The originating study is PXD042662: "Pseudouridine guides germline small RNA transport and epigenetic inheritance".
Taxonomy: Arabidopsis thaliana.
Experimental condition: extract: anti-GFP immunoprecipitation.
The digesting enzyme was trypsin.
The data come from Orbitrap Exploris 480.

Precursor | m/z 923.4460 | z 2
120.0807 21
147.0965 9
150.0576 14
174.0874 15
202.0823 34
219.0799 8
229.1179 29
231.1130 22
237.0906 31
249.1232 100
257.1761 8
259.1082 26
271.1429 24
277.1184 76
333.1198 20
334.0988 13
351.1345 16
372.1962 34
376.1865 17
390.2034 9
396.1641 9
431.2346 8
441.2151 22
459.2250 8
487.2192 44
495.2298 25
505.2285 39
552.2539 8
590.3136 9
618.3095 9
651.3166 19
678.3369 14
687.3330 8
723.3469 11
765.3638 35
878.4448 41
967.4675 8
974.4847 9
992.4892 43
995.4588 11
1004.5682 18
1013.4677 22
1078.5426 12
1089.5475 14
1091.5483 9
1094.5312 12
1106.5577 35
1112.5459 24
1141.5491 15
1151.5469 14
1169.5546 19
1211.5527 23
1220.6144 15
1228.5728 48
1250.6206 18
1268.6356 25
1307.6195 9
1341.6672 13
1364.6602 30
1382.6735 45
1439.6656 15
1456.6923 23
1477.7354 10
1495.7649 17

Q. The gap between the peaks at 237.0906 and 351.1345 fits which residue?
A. The peaks are 114.0439 apart, matching asparagine (N) with residue mass 114.0429.

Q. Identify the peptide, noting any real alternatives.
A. EFLDISGNHVGVNINSM
Match probability: 99%

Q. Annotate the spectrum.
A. 150.0576 -> y1; 237.0906 -> y2; 351.1345 -> y3; 1141.5491 -> y11; 1228.5728 -> y12; 1341.6672 -> y13; 1456.6923 -> y14; 277.1184 -> b2; 390.2034 -> b3; 505.2285 -> b4; 618.3095 -> b5; 1013.4677 -> b9; 1112.5459 -> b10; 1169.5546 -> b11; 1268.6356 -> b12; 1382.6735 -> b13; 1495.7649 -> b14; 219.0799 -> y2-H2O; 333.1198 -> y3-H2O; 1211.5527 -> y12-NH3; 1439.6656 -> y14-NH3; 259.1082 -> b2-H2O; 372.1962 -> b3-H2O; 487.2192 -> b4-H2O; 687.3330 -> b6-H2O; 995.4588 -> b9-H2O; 1094.5312 -> b10-H2O; 1151.5469 -> b11-H2O; 1250.6206 -> b12-H2O; 1364.6602 -> b13-H2O; 1477.7354 -> b14-H2O; 249.1232 -> a2; 174.0874 -> internal-NS-CO; 202.0823 -> internal-NS; 229.1179 -> internal-LD; 271.1429 -> internal-GVN; 376.1865 -> internal-FLD; 396.1641 -> internal-SGNH; 120.0807 -> Imm-F

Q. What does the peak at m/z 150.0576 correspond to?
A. m/z 150.0576 is assigned as y1, that is, the last residue (M), charge 1+.

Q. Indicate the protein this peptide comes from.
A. Lectin-like protein At3g16530 (At3g16530, Q9LK72), residues 152 to 168 (other genes whose proteins hold it: 3).

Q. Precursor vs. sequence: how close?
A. Calc. m/z 923.4436, error +2.6 ppm.

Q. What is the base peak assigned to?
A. The ion a2 gives the peak at m/z 249.1232; it corresponds to the first 2 residues (EF), charge 1+, minus CO.